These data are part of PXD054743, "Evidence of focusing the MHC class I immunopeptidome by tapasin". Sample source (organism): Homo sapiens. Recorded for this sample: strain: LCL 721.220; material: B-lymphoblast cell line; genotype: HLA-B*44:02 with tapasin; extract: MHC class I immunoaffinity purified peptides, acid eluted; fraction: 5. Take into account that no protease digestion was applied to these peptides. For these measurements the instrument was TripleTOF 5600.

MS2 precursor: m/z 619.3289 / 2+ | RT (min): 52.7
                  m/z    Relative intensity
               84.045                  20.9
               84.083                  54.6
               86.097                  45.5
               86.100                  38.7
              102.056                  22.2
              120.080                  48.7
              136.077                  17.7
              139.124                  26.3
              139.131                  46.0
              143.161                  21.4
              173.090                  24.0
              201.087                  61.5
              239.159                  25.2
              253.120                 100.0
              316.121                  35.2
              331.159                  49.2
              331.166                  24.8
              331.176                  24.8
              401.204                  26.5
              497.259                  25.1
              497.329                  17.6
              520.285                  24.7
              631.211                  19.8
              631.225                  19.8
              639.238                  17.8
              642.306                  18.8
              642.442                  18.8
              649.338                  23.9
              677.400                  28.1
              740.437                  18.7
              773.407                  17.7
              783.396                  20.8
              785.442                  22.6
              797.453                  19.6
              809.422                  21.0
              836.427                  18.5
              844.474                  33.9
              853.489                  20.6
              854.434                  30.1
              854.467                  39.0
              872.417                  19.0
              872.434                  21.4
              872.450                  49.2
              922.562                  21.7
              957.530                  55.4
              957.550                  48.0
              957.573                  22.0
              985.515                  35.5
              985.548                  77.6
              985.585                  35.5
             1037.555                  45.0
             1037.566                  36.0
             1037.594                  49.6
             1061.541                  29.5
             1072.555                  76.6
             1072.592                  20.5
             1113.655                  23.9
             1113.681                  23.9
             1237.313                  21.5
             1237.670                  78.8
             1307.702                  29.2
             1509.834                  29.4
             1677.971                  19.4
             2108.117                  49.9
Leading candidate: AEDLLRSSISF
Conf.: strong, 90%
Next best: -
Modified residues: none | Molecular formula: C54H88N14O19 | Monoisotopic mass: 1236.6350 Da | Error: +6.6 ppm | Share of listed intensity explained: 26% | Cleavages seen: 4 of 10 | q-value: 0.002 | From protein: Intermembrane lipid transfer protein VPS13B (VPS13B, Q7Z7G8) | Location: 1897-1907 | Protein's organism: Homo sapiens | Order taken from the database: A1-E2, D3-S8
Peak identities:
y2: 253.120
y9: 1037.566
b2: 201.087
b8: 872.450
b9: 985.515
b10: 1072.555
b8-H2O: 854.434
a2: 173.090
imm E-H2O: 84.045
imm L/I: 86.097
imm E: 102.056
imm F: 120.080